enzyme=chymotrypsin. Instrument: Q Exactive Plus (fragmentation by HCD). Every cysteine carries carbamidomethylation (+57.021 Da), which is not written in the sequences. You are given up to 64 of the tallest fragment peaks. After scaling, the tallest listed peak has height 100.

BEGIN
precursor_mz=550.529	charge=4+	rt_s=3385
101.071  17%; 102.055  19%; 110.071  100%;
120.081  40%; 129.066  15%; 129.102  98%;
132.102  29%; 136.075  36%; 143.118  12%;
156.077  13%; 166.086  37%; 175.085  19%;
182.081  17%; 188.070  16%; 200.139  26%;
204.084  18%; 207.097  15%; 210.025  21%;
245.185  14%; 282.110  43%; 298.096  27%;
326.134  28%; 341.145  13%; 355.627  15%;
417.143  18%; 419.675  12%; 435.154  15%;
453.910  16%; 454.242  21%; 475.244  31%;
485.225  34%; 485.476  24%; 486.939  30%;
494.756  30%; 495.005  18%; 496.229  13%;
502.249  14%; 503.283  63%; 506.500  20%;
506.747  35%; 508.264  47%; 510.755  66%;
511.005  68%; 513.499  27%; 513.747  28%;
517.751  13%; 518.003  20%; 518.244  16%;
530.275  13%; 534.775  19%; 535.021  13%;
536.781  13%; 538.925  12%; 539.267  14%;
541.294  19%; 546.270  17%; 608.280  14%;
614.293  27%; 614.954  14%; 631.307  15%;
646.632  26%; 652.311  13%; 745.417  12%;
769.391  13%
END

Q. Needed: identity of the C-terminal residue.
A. Residue: leucine or isoleucine (L/I).

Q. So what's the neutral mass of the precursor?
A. Using (m/z − 1.00728) × 4, the mass is 2198.087 Da.

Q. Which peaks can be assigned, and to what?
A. 132.102 (y1 +L), 245.185 (y2 +L), 298.096 (b2 +HC), 435.154 (b3 +H), 282.110 (b4^2 +Q), 355.627 (b5^2 +M[Oxidation]), 496.229 (b12^3), 538.925 (b13^3 +K), 614.293 (b15^3 +PE), 652.311 (b16^3 +N), 417.143 (b3-18), 546.270 (prec-17^4), 341.145 (internal PEN), 508.264 (internal VHRD), 101.071 (immonium Q), 102.055 (immonium E), 110.071 (immonium H)

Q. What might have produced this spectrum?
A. HCHQM[Oxidation]GVVHRDLKPENLL
Estimated confidence: near certain

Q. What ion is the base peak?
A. Assignment for m/z 110.071: immonium H, i.e. the immonium ion of histidine.

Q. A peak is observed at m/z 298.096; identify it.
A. The ion b2 accounts for m/z 298.096: the first 2 residues (HC), charge 1+.

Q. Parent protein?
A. Calcium/calmodulin-dependent protein kinase type II subunit beta (CAMK2B, Q13554), residues 126 to 143 (shared; other genes: 1).